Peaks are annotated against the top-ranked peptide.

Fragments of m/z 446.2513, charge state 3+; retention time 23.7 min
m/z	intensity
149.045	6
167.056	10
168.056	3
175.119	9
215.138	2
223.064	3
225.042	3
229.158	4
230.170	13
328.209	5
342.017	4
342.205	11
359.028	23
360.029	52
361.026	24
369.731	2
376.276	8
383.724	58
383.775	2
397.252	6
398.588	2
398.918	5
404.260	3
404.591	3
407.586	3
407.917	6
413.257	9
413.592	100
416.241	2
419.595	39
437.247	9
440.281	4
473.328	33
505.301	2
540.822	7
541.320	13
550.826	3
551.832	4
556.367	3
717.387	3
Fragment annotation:
mz,ion
376.276,y1
473.328,y2
229.158,b2^2
342.205,b4^2
556.367,y3-H3PO4
440.281,b2-NH3
383.724,b5-H3PO4^2
413.592,p-H3PO4^3
230.170,intact tag
Best candidate: [TMT6plex]-ARPET[Phospho]PK[TMT6plex]
ID confidence: 0.98
Could also be: none in contention
Modified residues: a TMT 6/10/11-plex tag on the N-terminus, phosphorylation on T5 and a TMT 6/10/11-plex tag on K7 | Chemical formula: C50[13C]8H100N13[15N]2O18P | Monoisotopic mass: 1335.7317 Da | Precursor mass error: +0.2 ppm | Backbone bonds with an ion: 4 of 6 | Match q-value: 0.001 | Taxon: Mus musculus | Neutral mass: 1335.732 Da | Residues the ladder does not order: A1-R2, P3-E4

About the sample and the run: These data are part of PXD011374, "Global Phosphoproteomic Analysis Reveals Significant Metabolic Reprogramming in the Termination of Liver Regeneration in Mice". Taxonomy: Mus musculus. Conditions of this sample: material: liver; extract: phosphopeptides (IMAC enrichment). Peptides were produced with trypsin as the protease. For these measurements the instrument was Q Exactive Plus and fragmentation was done by HCD.